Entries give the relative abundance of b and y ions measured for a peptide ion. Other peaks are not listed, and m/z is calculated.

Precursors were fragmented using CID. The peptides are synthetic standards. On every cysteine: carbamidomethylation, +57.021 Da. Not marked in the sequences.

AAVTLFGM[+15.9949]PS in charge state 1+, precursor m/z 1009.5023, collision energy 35
456.282 | 10 (b5)
554.228 | 60 (y5)
603.350 | 60 (b6)
660.372 | 40 (b7)
667.312 | 60 (y6)
768.360 | 60 (y7)
807.407 | 999 (b8)
867.428 | 40 (y8)
904.460 | 30 (b9)

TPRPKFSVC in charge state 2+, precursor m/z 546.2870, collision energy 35
179.048 | 420 (y1)
199.108 | 30 (b2)
278.117 | 130 (y2)
355.209 | 210 (b3)
364.216 | 20 (b6²⁺)
365.149 | 80 (y3)
369.186 | 10 (y6²⁺)
407.732 | 50 (b7²⁺)
447.237 | 90 (y7²⁺)
452.262 | 20 (b4)
457.266 | 999 (b8²⁺)
495.763 | 210 (y8²⁺)
512.217 | 70 (y4)
580.357 | 170 (b5)
640.312 | 30 (y5)
727.425 | 240 (b6)
737.365 | 210 (y6)
814.457 | 150 (b7)
893.466 | 10 (y7)
913.525 | 669 (b8)

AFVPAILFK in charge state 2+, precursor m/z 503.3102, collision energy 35
219.113 | 340 (b2)
318.181 | 410 (b3)
344.723 | 50 (y6²⁺)
394.257 | 150 (y7²⁺)
407.265 | 10 (y3)
415.234 | 10 (b4)
467.792 | 10 (y8²⁺)
599.355 | 10 (b6)
688.439 | 999 (y6)
787.508 | 350 (y7)
859.508 | 20 (b8)

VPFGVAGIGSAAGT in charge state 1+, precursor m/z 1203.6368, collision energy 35
401.218 | 70 (b4)
463.215 | 10 (y6)
500.287 | 50 (b5)
571.324 | 170 (b6)
576.299 | 30 (y7)
628.345 | 100 (b7)
633.320 | 160 (y8)
704.357 | 160 (y9)
741.429 | 729 (b8)
798.451 | 150 (b9)
803.426 | 40 (y10)
860.447 | 90 (y11)
885.483 | 120 (b10)
956.520 | 629 (b11)
1007.516 | 90 (y12)
1027.557 | 999 (b12)
1084.579 | 609 (b13)
1104.568 | 170 (y13)

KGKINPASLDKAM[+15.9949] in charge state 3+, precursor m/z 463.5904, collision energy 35
166.053 | 10 (y1)
186.124 | 10 (b2)
237.090 | 20 (y2)
240.610 | 10 (y4²⁺)
297.152 | 40 (y5²⁺)
319.703 | 20 (b6²⁺)
340.668 | 30 (y6²⁺)
355.221 | 609 (b7²⁺)
365.185 | 40 (y3)
376.186 | 30 (y7²⁺)
398.737 | 130 (b8²⁺)
424.713 | 170 (y8²⁺)
427.303 | 30 (b4)
455.279 | 100 (b9²⁺)
480.212 | 230 (y4)
481.734 | 30 (y9²⁺)
512.793 | 40 (b10²⁺)
541.346 | 70 (b5)
576.840 | 30 (b11²⁺)
593.296 | 240 (y5)
602.324 | 10 (y11²⁺)
612.359 | 130 (b12²⁺)
630.834 | 360 (y12²⁺)
638.398 | 10 (b6)
680.328 | 999 (y6)
709.436 | 40 (b7)
751.365 | 30 (y7)
796.468 | 10 (b8)
848.418 | 20 (y8)

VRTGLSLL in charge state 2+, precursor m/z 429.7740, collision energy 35
132.102 | 170 (y1)
245.186 | 120 (y2)
256.177 | 160 (b2)
264.169 | 20 (b5²⁺)
332.218 | 110 (y3)
364.227 | 589 (b7²⁺)
414.246 | 30 (b4)
527.330 | 180 (b5)
603.371 | 180 (y6)
614.362 | 210 (b6)
727.446 | 999 (b7)

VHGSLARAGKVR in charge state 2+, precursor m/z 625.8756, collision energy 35
175.119 | 30 (y1)
237.135 | 597 (b2)
274.187 | 45 (y2)
294.156 | 149 (b3)
379.243 | 15 (y7²⁺)
396.727 | 45 (b8²⁺)
402.282 | 75 (y3)
435.785 | 164 (y8²⁺)
459.304 | 194 (y4)
479.301 | 30 (y9²⁺)
489.286 | 149 (b10²⁺)
494.272 | 119 (b5)
507.812 | 388 (y10²⁺)
530.341 | 939 (y5)
538.820 | 119 (b11²⁺)
565.309 | 75 (b6)
576.341 | 581 (y11²⁺)
686.442 | 89 (y6)
721.410 | 149 (b7)
757.479 | 104 (y7)
792.448 | 45 (b8)
849.469 | 104 (b9)
957.595 | 30 (y9)
977.564 | 343 (b10)
1014.617 | 224 (y10)
1076.632 | 999 (b11)

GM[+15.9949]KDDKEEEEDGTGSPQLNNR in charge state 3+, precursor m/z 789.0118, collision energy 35
289.162 | 20 (y2)
371.204 | 170 (y6²⁺)
403.205 | 90 (y3)
414.720 | 20 (y7²⁺)
448.186 | 20 (b4)
475.200 | 10 (b8²⁺)
493.754 | 20 (y9²⁺)
516.289 | 120 (y4)
522.265 | 20 (y10²⁺)
539.721 | 20 (b9²⁺)
563.213 | 60 (b5)
604.243 | 70 (b10²⁺)
644.347 | 60 (y5)
661.756 | 290 (b11²⁺)
690.267 | 70 (b12²⁺)
691.308 | 50 (b6)
708.821 | 60 (y13²⁺)
740.791 | 140 (b13²⁺)
741.400 | 999 (y6)
769.302 | 120 (b14²⁺)
773.342 | 20 (y14²⁺)
812.818 | 350 (b15²⁺)
820.351 | 20 (b7)
828.432 | 180 (y7)
885.454 | 400 (y8)
901.911 | 60 (y16²⁺)
925.373 | 60 (b17²⁺)
949.393 | 30 (b8)
959.425 | 50 (y17²⁺)
981.915 | 100 (b18²⁺)
986.501 | 70 (y9)
1016.938 | 70 (y18²⁺)
1038.937 | 50 (b19²⁺)
1043.523 | 170 (y10)
1078.436 | 30 (b9)
1080.986 | 80 (y19²⁺)
1095.958 | 10 (b20²⁺)
1158.550 | 60 (y11)
1207.478 | 20 (b10)
1287.592 | 10 (y12)
1322.505 | 30 (b11)
1379.527 | 10 (b12)
1624.628 | 30 (b15)

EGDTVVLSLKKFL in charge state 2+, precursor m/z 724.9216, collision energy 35
279.170 | 154 (y2)
302.098 | 26 (b3)
368.242 | 51 (y6²⁺)
403.146 | 26 (b4)
407.265 | 205 (y3)
474.318 | 77 (y8²⁺)
502.214 | 256 (b5)
521.793 | 26 (b10²⁺)
523.852 | 51 (y9²⁺)
535.360 | 205 (y4)
574.376 | 487 (y10²⁺)
585.840 | 102 (b11²⁺)
601.283 | 179 (b6)
631.890 | 102 (y11²⁺)
648.444 | 205 (y5)
659.374 | 999 (b12²⁺)
660.400 | 512 (y12²⁺)
714.367 | 77 (b7)
735.476 | 282 (y6)
801.399 | 154 (b8)
848.560 | 538 (y7)
914.483 | 77 (b9)
947.629 | 563 (y8)
1042.578 | 51 (b10)
1046.697 | 102 (y9)
1147.745 | 26 (y10)
1170.673 | 384 (b11)

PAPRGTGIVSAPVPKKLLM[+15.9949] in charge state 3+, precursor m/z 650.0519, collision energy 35
240.140 | 10 (b5²⁺)
279.137 | 30 (y2)
319.174 | 10 (b7²⁺)
373.236 | 200 (y6²⁺)
375.716 | 90 (b8²⁺)
422.251 | 30 (b4)
425.251 | 260 (b9²⁺)
468.767 | 200 (b10²⁺)
471.296 | 490 (y8²⁺)
504.285 | 210 (b11²⁺)
506.815 | 140 (y9²⁺)
520.316 | 60 (y4)
550.331 | 599 (y10²⁺)
552.812 | 150 (b12²⁺)
580.320 | 160 (b6)
599.865 | 50 (y11²⁺)
602.346 | 60 (b13²⁺)
637.342 | 40 (b7)
745.464 | 809 (y6)
750.426 | 340 (b8)
763.952 | 30 (y15²⁺)
778.967 | 250 (b16²⁺)
835.509 | 140 (b17²⁺)
842.003 | 10 (y16²⁺)
844.532 | 280 (y7)
849.494 | 200 (b9)
890.529 | 270 (y17²⁺)
892.051 | 480 (b18²⁺)
926.048 | 10 (y18²⁺)
936.526 | 70 (b10)
941.585 | 999 (y8)
1007.563 | 509 (b11)
1012.622 | 50 (y9)
1099.654 | 80 (y10)
1203.684 | 80 (b13)